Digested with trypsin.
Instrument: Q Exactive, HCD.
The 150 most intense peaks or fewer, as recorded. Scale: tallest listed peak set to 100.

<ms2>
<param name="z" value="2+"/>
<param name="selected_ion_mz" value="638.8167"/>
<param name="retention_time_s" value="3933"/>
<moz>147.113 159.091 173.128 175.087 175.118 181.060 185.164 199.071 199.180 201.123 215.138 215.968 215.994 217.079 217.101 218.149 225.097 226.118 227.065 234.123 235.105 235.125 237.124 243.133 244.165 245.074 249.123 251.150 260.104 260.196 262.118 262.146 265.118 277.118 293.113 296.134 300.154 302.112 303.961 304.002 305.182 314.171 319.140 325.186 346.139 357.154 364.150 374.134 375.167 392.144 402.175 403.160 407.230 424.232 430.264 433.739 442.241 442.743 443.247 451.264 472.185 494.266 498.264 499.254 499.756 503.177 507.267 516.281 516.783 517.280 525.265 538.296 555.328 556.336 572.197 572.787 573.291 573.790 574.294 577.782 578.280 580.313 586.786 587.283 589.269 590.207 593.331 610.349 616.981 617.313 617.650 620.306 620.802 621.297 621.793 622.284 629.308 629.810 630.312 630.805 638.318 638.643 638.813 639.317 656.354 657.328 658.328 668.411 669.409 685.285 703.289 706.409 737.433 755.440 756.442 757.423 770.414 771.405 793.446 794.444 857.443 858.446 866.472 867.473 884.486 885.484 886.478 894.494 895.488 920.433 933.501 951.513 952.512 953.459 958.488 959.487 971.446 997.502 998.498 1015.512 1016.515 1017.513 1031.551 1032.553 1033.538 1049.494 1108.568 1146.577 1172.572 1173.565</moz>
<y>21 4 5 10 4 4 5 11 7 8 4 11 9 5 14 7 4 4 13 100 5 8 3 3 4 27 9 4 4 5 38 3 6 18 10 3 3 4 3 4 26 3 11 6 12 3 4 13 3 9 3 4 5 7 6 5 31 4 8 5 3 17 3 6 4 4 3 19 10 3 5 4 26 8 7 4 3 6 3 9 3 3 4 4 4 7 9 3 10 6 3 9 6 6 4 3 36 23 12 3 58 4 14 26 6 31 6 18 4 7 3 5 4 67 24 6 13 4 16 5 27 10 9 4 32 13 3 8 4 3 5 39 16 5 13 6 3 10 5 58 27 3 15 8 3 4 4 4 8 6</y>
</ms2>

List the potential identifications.
NFGTSLYSM[+15.9949]IK (confidence 99%)

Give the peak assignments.
y1 (147.113), a2 (234.123), a2 13C (235.125), y2 (260.196), b2 (262.118), b3-NH3 (302.112), b3 (319.140), b4-H2O (402.175), b4-NH3 (403.160), y3 (407.230), y4-CH4SO (430.264), y4 (494.266), y9-H2O^2+ (499.254), y9-H2O^2+ 13C (499.756), y10-H2O^2+ (572.787), y10-H2O^2+ 13C (573.291), y5-CH4SO (593.331), b6 (620.306), parent^2+ (638.813), y5 (657.328), y5 13C (658.328), y6-CH4SO (706.409), y6 (770.414), y7-CH4SO (793.446), y7-CH4SO 13C (794.444), y7 (857.443), y7 13C (858.446), y8-CH4SO (894.494), y9-CH4SO (951.513), y9-CH4SO 13C (952.512), y8 (958.488), y8 13C (959.487), y9-H2O (997.502), y9-H2O 13C (998.498), y9 (1015.512), y9 13C (1016.515), y9 13C2 (1017.513)
Likely co-fragmented peptide: EDFESLLHSAK (2+, m/z 638.31): y2 (218.149), b2 (245.074), y3 (305.182), b3 (392.144), y4 (442.241), y5 (555.328), y6 (668.411), y7 (755.440), y8 (884.486), b8 (971.446), y9 (1031.551), y10 (1146.577)